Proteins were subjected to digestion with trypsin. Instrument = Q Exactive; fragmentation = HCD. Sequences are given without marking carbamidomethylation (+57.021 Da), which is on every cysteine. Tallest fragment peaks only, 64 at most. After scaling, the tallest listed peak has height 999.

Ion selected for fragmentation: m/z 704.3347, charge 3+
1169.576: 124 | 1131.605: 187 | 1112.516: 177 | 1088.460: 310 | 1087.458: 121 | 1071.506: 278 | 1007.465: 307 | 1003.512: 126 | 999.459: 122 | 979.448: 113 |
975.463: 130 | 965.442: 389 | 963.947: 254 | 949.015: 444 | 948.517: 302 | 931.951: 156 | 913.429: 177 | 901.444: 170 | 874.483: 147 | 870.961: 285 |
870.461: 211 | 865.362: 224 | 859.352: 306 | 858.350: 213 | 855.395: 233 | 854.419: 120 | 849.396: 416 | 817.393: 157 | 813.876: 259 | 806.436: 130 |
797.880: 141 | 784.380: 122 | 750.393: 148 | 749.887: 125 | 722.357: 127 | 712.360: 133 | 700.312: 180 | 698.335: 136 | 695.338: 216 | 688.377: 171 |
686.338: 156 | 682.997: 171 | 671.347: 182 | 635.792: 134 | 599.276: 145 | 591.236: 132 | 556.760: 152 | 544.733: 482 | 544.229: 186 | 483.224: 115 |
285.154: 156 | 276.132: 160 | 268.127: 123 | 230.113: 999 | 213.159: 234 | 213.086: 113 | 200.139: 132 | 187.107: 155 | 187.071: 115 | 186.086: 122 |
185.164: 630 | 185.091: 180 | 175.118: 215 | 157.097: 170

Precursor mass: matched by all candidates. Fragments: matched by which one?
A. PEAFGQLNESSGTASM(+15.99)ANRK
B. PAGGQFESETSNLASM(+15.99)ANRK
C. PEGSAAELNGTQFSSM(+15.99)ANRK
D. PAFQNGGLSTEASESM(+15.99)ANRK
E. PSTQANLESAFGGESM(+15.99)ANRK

E

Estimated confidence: near certain, 99%
Assigned peaks: 157.10 [a2]; 185.09 [b2]; 268.13 [b3-H2O]; 276.13 [internal AFG]; 483.22 [y9++]; 556.76 [y10++]; 599.28 [b6]; 635.79 [y12++]; 683.00 [precursor-CH4SO+++]; 695.34 [b7-NH3]; 700.31 [y13++]; 712.36 [b7]; 722.36 [y6]; 813.88 [y15++]; 817.39 [y16-CH4SO++]; 849.40 [y16++]; 901.44 [y9-CH4SO]; 913.43 [y17++]; 931.95 [y18-CH4SO++]; 963.95 [y18++]; 965.44 [y9]; 975.46 [y19-CH4SO++]; 999.46 [b10]; 1007.47 [y19++]; 1112.52 [y10]